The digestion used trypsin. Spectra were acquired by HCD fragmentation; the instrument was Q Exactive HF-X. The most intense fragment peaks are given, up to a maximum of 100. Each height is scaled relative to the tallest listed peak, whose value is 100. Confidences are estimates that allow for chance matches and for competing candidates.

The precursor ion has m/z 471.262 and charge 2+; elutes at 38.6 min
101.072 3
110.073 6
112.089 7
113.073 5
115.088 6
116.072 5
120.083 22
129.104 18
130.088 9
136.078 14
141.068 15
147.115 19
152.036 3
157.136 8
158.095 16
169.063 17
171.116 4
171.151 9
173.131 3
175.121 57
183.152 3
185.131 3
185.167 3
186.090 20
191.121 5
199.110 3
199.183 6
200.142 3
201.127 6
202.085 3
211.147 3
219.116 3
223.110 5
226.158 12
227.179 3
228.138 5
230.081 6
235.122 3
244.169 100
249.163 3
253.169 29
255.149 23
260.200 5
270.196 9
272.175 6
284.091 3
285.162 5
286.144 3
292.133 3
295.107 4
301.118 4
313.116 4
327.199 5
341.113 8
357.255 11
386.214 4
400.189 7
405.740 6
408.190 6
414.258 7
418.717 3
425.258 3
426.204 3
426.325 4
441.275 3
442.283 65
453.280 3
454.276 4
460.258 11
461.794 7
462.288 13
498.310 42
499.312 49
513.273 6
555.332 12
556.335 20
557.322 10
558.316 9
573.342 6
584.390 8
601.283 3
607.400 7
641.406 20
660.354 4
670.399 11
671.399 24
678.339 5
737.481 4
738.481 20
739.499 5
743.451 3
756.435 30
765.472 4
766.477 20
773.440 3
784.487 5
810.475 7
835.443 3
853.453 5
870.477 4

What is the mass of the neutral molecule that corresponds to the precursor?
By the relation M = (m/z − 1.00728) × 2, M is 940.509 Da.

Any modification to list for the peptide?
No, none to report.

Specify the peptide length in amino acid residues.
It contains 9 residues.

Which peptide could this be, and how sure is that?
ANDGLNLPK
Match probability: 0.99

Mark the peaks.
147.115	y_1
244.169	y_2
357.255	y_3
584.390	y_5
641.406	y_6
756.435	y_7
870.477	y_8
186.090	b_2
301.118	b_3
129.104	y_1-H2O
130.088	y_1-NH3
226.158	y_2-H2O
454.276	y_4-NH3
853.453	y_8-NH3
169.063	b_2-NH3
284.091	b_3-NH3
341.113	b_4-NH3
158.095	a_2
285.162	GLN internal
286.144	DGL internal
400.189	NDGL internal
Likely co-fragmented peptide: LRIDGPLR (2+), giving y_1 175.121, b_2 270.196, y_4 442.283, b_4 498.310, b_5 555.332, y_6 670.399, b_7 765.472